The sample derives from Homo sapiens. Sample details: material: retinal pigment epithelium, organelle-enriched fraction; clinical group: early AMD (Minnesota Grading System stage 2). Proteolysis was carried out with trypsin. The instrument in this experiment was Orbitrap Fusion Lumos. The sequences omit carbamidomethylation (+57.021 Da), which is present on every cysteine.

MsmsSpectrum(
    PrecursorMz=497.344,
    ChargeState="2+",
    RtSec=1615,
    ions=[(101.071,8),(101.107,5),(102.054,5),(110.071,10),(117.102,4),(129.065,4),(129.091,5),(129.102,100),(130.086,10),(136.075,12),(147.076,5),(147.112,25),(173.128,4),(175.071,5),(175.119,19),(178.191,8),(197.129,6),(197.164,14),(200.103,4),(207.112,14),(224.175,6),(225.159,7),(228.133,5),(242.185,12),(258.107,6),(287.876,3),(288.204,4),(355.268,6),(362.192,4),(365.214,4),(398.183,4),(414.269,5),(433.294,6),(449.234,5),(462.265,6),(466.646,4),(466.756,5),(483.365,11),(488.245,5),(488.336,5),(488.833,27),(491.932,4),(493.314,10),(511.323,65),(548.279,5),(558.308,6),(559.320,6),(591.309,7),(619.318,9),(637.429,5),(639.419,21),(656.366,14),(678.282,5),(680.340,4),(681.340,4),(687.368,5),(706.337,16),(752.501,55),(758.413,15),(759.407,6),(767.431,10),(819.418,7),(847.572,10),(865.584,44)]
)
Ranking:
  KLLKPGPLK (prob. 0.99)
Chemical formula: C48H88N12O10
Share of listed intensity explained: 58%
Taxon: Homo sapiens
Measured neutral mass: 992.673 Da
Residues whose order the peaks leave open: P7-L8
Peaks accounted for:
147.112,y1 +K
414.269,y4 +GPL
511.323,y5 +P
639.419,y6 +K
752.501,y7 +L
865.584,y8 +L
433.294,y8++
242.185,b2 +KL
355.268,b3 +L
483.365,b4 +K
637.429,b6 +PG
847.572,b8 +PL
129.102,y1-H2O
130.086,y1-NH3
224.175,b2-H2O
225.159,b2-NH3
101.107,a1
488.336,parent-H2O++
488.833,parent-NH3++
365.214,int. PGPL